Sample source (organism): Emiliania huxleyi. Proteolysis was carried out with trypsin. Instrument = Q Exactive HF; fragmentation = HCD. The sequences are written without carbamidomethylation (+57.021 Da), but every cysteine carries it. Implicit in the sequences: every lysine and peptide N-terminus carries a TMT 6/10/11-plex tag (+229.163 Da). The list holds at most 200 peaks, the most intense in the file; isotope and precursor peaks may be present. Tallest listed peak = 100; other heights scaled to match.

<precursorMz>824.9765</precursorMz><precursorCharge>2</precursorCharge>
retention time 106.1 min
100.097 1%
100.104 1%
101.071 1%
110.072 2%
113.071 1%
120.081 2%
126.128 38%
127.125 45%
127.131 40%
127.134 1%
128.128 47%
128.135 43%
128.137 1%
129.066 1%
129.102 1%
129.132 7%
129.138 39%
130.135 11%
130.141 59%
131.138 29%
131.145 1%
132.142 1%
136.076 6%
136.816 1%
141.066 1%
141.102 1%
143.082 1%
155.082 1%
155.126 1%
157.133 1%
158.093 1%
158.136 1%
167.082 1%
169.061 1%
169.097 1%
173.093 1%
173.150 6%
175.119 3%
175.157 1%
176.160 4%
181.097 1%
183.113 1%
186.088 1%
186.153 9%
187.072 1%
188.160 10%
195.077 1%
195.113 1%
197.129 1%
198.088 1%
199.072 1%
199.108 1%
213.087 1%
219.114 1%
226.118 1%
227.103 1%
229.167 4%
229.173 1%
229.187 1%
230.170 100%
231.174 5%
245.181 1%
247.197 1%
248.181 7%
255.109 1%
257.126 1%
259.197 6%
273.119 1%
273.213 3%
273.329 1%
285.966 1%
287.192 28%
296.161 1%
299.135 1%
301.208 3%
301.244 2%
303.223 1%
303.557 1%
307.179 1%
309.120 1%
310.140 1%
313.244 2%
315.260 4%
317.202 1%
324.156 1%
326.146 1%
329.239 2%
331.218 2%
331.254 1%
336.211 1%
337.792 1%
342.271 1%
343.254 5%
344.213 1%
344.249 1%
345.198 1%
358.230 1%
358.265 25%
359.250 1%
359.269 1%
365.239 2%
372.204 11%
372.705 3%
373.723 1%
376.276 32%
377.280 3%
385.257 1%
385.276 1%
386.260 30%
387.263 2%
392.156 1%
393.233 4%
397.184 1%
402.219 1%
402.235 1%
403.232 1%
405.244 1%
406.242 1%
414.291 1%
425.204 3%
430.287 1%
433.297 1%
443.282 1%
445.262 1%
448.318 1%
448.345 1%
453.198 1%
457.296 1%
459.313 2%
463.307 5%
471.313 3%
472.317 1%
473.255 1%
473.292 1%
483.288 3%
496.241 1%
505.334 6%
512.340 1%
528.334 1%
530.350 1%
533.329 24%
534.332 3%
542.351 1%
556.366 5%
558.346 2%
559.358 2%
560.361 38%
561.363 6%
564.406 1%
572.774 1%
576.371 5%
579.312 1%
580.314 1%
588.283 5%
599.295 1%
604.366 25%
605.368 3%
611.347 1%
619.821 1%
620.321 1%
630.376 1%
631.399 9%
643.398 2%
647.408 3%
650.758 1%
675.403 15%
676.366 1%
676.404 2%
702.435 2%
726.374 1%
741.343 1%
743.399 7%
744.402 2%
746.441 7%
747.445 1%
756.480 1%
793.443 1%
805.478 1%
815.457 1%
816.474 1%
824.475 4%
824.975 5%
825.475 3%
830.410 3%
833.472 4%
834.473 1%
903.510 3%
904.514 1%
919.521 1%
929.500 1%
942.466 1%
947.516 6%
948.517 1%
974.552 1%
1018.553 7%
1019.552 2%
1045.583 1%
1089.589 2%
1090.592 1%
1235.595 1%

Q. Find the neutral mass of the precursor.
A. From (m/z − 1.00728) × 2 we get 1647.938 Da.

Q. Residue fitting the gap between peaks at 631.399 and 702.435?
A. gap=71.036; residue=alanine (A); residue mass=71.037

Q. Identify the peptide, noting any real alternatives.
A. GVFAAASNAAPSK (0.99)

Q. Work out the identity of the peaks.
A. whole tag (230.170), reporter ion (130.141), reporter ion (128.128), reporter ion (127.125), reporter ion (128.135), reporter ion (127.131), reporter ion (129.138), reporter ion (126.128), y3 (560.361), y1 (376.276), b2 (386.260), reporter ion (131.138), b1 (287.192), b4 (604.366), a2 (358.265), b3 (533.329), b5 (675.403), reporter ion (130.135), y4 (631.399), b6 (746.441), b9 (1018.553), reporter ion (129.132), a3 (505.334), b8 (947.516), a1 (259.197), y3+i (561.363), whole tag+i (231.174), a4 (576.371), y2 (463.307), prec(2+) (824.975), b7 (833.472), y7 (903.510), prec(2+)+i (825.475), b3+i (534.332), a5 (647.408), b4+i (605.368), y1+i (377.280), y5 (702.435), imm F (120.081), b2+i (387.263), b10 (1089.589), b9+i (1019.552), b5+i (676.404), reporter ion (128.137), y1-NH3 (359.250), b8-H2O (929.500), internal-NA (186.088), internal-ASN (273.119), a8 (919.521), a2+i (359.269), y3-H2O (542.351), y9 (1045.583), a7 (805.478), y8 (974.552), reporter ion (127.134), b8+i (948.517), internal-AP (169.097), b7+i (834.473), b6+i (747.445), y6 (816.474), internal-NAA (257.126), reporter ion (131.145), internal-AP-CO (141.102), y7+i (904.514), b7-H2O (815.457), internal-ASN-H2O (255.109), internal-AA (143.082), b10+i (1090.592), internal-FA (219.114), internal-NA-CO (158.093), reporter ion+i (132.142)

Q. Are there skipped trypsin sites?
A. No missed cleavages.

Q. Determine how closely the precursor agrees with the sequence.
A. +2.1 ppm, based on a calculated m/z of 824.9748.